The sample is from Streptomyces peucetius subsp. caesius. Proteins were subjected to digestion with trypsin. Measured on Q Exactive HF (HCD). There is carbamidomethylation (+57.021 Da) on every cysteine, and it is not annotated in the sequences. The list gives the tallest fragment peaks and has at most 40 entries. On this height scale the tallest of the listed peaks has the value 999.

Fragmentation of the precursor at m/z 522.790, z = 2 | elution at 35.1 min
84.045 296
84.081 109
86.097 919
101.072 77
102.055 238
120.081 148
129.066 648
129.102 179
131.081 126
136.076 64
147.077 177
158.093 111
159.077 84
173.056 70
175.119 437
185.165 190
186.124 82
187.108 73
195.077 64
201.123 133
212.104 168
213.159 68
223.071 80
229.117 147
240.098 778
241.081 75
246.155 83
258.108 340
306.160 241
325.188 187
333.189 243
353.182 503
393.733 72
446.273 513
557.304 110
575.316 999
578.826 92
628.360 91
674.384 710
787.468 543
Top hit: EQLVELSAR, probability 80%; else EQLVEISAR, probability 15%
The I/L forms fit the peaks equally well.
Precursor neutral mass: 1043.565 Da
Interpreted peaks (first sequence): y5 (575.316) | Imm-L/I (86.097) | b2-H2O (240.098) | y6 (674.384) | y7 (787.468) | y4 (446.273) | b3-H2O (353.182) | y1 (175.119) | b2 (258.108) | Imm-E-H2O (84.045) | y3 (333.189) | a1 (102.055) | int. LV-CO (185.165) | int. VE (229.117) | int. LS (201.123) | int. SA-CO (131.081) | y1-NH3 (158.093) | y5-H2O (557.304) | int. SA (159.077) | y2 (246.155) | Imm-Q (101.072) | b2-NH3 (241.081) | int. LV (213.159)